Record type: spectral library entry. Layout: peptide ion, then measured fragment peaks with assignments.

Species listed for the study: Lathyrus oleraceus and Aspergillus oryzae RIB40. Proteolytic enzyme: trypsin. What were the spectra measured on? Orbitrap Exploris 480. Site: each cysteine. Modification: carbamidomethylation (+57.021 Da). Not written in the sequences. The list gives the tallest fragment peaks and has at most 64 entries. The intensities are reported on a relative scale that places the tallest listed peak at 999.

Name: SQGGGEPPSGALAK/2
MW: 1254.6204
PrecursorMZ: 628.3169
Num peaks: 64
129.103 18 y1-H2O
130.086 19 y1-NH3
147.113 22 y1
164.035 25
171.077 21
181.061 125
187.072 39 GE internal
188.104 29 a2
198.088 30 b2-H2O
199.072 70 b2-NH3
216.098 326 b2
218.151 41 y2
228.098 16
244.094 23 GGE internal
255.109 31 b3-H2O
256.093 22 b3-NH3
273.119 80 b3
277.094 18
283.104 14
301.114 36 GGGE internal
313.112 20 b4-NH3
331.233 24 y3
334.115 19
352.125 35
369.154 14 b5-H2O
370.136 23 b5-NH3
370.720 62 y8²⁺
410.204 32 PPSGA internal
412.146 27
414.165 13
453.172 16
459.293 28 y5
463.159 37
481.172 47
488.209 24 a6
498.192 52 b6-H2O
499.180 37 b6-NH3
516.206 45 b6
523.290 49 PPSGAL internal
546.331 17 y6
575.793 27 y13-H2O²⁺
576.310 15
584.304 96
593.281 17
594.331 43
601.800 13
612.339 38
643.381 105 y7
710.319 30 b8
722.427 44 y8-H2O
740.431 999 y8
741.592 21
823.396 35
851.470 27 y9-H2O
869.474 31 y9
894.436 32
925.373 16
926.489 59 y10
927.508 15
983.516 102 y11
1022.528 23 y12-H2O
1040.539 515 y12
1040.820 23
1151.580 17 y13-NH3
Certainty: 99%